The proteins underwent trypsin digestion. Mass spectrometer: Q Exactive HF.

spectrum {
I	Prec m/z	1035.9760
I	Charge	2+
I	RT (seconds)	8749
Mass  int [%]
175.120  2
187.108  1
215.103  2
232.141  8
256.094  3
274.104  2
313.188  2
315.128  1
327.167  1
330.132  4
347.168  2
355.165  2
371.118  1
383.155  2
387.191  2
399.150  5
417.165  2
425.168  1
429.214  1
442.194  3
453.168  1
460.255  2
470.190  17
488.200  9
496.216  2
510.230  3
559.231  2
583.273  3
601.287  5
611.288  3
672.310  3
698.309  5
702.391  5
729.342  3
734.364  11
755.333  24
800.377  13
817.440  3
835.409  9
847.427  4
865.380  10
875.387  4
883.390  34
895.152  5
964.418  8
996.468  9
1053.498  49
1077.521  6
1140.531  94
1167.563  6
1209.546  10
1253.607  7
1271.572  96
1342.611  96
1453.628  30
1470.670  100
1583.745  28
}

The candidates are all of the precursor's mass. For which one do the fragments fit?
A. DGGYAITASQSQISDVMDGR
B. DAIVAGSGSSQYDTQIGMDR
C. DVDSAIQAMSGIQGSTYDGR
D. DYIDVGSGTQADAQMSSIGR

Option: C; peptide: DVDSAIQAMSGIQGSTYDGR.

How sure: almost certain, 99%
Matched peaks: 175.120 y1; 232.141 y2; 347.168 y3; 510.230 y4; 611.288 y5; 698.309 y6; 755.333 y7; 883.390 y8; 996.468 y9; 1053.498 y10; 1140.531 y11; 1271.572 y12; 1342.611 y13; 1470.670 y14; 1583.745 y15; 215.103 b2; 330.132 b3; 417.165 b4; 488.200 b5; 601.287 b6; 729.342 b7; 800.377 b8; 865.380 y8-H2O; 1453.628 y14-NH3; 399.150 b4-H2O; 470.190 b5-H2O; 583.273 b6-H2O; 187.108 a2; 256.094 internal-DSA-H2O; 274.104 internal-DSA; 313.188 internal-AIQ; 387.191 internal-DSAI